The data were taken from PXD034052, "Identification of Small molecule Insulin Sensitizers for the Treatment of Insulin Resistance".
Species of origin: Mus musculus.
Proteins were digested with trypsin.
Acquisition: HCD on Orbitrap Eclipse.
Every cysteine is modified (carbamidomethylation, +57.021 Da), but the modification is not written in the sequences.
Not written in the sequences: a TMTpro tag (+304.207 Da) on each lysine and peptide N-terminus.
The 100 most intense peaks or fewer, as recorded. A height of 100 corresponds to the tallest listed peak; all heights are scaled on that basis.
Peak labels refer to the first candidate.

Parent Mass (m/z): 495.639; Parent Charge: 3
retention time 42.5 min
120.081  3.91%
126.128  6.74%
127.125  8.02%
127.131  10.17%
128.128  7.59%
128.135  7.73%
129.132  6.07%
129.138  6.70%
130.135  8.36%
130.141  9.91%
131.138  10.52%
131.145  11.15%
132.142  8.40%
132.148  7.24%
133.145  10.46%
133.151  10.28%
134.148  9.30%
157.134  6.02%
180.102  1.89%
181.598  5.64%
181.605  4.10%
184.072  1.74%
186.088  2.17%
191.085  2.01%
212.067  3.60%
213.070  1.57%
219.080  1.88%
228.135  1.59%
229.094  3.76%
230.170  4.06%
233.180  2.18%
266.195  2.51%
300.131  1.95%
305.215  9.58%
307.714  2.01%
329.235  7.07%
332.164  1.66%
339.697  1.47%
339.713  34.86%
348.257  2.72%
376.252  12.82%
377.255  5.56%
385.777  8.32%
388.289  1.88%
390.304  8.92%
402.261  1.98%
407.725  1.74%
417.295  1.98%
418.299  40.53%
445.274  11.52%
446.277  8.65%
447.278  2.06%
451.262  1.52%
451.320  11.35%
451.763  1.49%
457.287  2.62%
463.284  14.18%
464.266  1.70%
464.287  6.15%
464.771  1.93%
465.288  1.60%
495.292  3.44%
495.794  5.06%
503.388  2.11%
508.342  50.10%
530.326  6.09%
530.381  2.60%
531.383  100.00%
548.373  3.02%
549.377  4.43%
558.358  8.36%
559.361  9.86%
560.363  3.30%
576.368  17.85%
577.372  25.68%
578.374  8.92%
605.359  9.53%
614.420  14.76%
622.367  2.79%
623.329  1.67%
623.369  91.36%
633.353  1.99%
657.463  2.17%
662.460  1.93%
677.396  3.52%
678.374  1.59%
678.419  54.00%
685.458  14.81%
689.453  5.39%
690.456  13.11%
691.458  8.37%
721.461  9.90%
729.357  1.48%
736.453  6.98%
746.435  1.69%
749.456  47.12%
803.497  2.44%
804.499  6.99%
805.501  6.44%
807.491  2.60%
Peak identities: y1 +K 451.320; y2 +G 508.342; y3 +N(+0.98) 623.369; y4 +I 736.453; y5 +A 807.491; b1 +I 418.299; b2 +L 531.383; b3 +M(+15.99) 678.419; b4 +A 749.456; y3-H2O 605.359; b3-CH4SO 614.420; b4-CH4SO 685.458; a1 390.304; a2 503.388; a4 721.461; internal M(+15.99)A-CO 191.085; internal M(+15.99)A 219.080; internal LM(+15.99)A 332.164; whole tag 305.215; tag reporter 126.128; tag reporter 127.125; tag reporter 127.131; tag reporter 128.128; tag reporter 128.135; tag reporter 129.132; tag reporter 129.138; tag reporter 130.135; tag reporter 130.141; tag reporter 131.138; tag reporter 131.145; tag reporter 132.142; tag reporter 132.148; tag reporter 133.145; tag reporter 133.151; tag reporter 134.148
Potential peptides: {"ILM(+15.99)AIN(+0.98)GK": "99%"}
Modifications: oxidation on M3 and deamidation on N6
Elemental formula: C54[13C]14H119N11[15N]4O18S
Calculated mass: 1483.8929 Da
Neutral mass: 1483.895 Da